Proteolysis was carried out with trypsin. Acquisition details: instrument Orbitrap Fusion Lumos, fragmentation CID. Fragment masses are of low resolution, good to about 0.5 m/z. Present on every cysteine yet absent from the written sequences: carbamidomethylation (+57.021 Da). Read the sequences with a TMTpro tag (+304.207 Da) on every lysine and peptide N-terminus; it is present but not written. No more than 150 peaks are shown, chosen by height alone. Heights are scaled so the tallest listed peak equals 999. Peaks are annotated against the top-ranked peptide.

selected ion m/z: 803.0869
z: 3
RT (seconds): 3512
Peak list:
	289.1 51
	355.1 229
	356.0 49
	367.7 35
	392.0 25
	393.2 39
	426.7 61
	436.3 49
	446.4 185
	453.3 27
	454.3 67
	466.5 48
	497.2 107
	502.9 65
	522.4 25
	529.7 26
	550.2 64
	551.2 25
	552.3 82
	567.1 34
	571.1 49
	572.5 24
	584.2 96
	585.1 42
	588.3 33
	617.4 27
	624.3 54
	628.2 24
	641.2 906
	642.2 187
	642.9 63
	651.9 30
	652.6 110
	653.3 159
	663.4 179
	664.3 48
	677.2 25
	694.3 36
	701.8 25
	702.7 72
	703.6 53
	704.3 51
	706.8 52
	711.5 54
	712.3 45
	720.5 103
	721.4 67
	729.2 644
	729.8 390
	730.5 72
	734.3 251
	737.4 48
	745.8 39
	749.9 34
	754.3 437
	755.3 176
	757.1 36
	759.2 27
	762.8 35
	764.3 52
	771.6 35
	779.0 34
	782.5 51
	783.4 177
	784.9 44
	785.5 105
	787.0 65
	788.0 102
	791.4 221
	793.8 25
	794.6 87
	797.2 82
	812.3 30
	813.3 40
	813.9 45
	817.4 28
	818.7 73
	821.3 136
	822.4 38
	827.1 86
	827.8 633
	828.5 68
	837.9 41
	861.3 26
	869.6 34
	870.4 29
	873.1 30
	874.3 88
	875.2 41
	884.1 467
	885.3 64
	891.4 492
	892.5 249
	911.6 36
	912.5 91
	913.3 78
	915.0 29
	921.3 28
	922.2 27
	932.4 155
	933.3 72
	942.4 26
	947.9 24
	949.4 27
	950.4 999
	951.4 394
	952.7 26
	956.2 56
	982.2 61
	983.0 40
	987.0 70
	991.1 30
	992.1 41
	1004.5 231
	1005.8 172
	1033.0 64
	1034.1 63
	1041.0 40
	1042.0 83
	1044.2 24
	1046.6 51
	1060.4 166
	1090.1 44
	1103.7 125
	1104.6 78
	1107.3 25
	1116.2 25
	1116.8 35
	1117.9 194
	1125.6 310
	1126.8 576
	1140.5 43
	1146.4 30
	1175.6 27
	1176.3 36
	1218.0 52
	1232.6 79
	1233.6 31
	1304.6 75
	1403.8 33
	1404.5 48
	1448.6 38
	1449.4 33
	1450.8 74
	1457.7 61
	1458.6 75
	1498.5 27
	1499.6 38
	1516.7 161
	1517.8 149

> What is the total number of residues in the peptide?
19 residues.

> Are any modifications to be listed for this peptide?
No reportable modification.

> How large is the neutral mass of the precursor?
The m/z less the proton mass (1.00728), all multiplied by 3, is 2406.239 Da.

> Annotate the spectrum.
m/z 289.1: y2
m/z 497.2: y4
m/z 584.2: y5
m/z 641.2: y6
m/z 754.3: y7
m/z 891.4: y8
m/z 446.4: y8++
m/z 1004.5: y9
m/z 552.3: y10++
m/z 1232.6: y11
m/z 1457.7: y13
m/z 729.2: y13++
m/z 793.8: y14++
m/z 550.2: b2
m/z 663.4: b3
m/z 734.3: b4
m/z 821.3: b5
m/z 950.4: b6
m/z 1175.6: b8
m/z 1304.6: b9
m/z 1516.7: b11
m/z 827.8: b12++
m/z 884.1: b13++
m/z 912.5: b14++
m/z 1060.4: b17++
m/z 874.3: y8-NH3
m/z 720.5: y13-H2O++
m/z 932.4: b6-H2O
m/z 797.2: p-H2O+++
m/z 551.2: b2 13C
m/z 585.1: y5 13C
m/z 642.2: y6 13C
m/z 664.3: b3 13C
m/z 755.3: y7 13C
m/z 822.4: b5 13C
m/z 875.2: y8-NH3 13C
m/z 892.5: y8 13C
m/z 933.3: b6-H2O 13C
m/z 951.4: b6 13C
m/z 1233.6: y11 13C
m/z 1517.8: b11 13C

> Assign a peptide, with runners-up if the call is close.
1) MNLASEPQEVLHIGSAHNR: 0.99

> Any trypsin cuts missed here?
None.

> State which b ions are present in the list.
b2, b3, b4, b5, b6, b8, b9, b11, b12, b13, b14 and b17.

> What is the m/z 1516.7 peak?
The peak at m/z 1516.7 is b11: the first 11 residues (MNLASEPQEVL), charge 1+.